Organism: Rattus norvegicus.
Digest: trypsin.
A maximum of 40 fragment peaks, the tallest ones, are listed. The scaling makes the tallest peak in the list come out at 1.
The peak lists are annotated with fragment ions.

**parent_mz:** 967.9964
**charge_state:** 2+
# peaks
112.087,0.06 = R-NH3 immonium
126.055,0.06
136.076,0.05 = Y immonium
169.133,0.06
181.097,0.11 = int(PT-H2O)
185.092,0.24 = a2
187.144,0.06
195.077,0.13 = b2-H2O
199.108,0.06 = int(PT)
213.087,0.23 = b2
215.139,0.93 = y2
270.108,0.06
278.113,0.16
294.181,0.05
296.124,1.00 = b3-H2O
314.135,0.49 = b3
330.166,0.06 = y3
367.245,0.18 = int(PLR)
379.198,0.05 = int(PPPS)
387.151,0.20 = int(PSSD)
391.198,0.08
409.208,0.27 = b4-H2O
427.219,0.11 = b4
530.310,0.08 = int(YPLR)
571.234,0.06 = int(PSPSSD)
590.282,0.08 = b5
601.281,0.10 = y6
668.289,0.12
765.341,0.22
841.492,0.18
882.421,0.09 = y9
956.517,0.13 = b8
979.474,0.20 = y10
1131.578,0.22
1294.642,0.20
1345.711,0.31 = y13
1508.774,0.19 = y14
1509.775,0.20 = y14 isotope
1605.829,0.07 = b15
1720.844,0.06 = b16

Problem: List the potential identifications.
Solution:
- DPTIYPLRPPPSPSSDPV (99%)

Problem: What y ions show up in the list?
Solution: y2, y3, y6, y9, y10, y13 and y14.

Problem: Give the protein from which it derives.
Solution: Immunoglobulin heavy constant epsilon (ENSRNOG00000063638, A0A8I5ZMX9), residues 11 to 28 (not unique: other genes encoding it, 2).

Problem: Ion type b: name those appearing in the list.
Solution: b2, b3, b4, b5, b8, b15 and b16.